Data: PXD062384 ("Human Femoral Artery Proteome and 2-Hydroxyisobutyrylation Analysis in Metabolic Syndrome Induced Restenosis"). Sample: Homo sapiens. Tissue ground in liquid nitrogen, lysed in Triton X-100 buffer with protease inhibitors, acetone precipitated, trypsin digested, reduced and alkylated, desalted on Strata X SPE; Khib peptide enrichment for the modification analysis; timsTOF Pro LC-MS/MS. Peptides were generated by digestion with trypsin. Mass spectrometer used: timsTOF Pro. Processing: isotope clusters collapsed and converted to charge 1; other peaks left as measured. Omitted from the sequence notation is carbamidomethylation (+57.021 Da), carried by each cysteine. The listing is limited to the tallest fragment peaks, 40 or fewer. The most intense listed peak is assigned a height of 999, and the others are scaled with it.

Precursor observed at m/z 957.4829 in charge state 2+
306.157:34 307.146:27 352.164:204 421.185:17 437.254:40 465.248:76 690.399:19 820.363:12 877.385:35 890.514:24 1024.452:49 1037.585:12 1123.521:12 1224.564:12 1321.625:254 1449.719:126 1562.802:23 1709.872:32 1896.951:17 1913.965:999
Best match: GFFIKPTVFGGVQDDMR
Assignment confidence: 0.99
Modified residues: none
Molecular formula: C88H132N22O24S
Matched intensity: 98%
Bond coverage: 11 of 16
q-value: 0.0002
Protein: Aldehyde dehydrogenase X, mitochondrial (ALDH1B1, P30837)
Residues: 395-411
Precursor neutral mass: 1912.951 Da
Residues whose order the peaks leave open: G1-F2, G11-D14, M16-R17
Fragment ions:
  1913.965 prec
  1321.625 y12
  352.164 b3
  1449.719 y13
  465.248 b4
  1024.452 y9
  437.254 a4
  877.385 y8
  306.157 y2
  1709.872 y15
  890.514 b8
  1562.802 y14
  690.399 b6
  421.185 y3
  820.363 y7
  1224.564 y11
  1123.521 y10
  1037.585 b9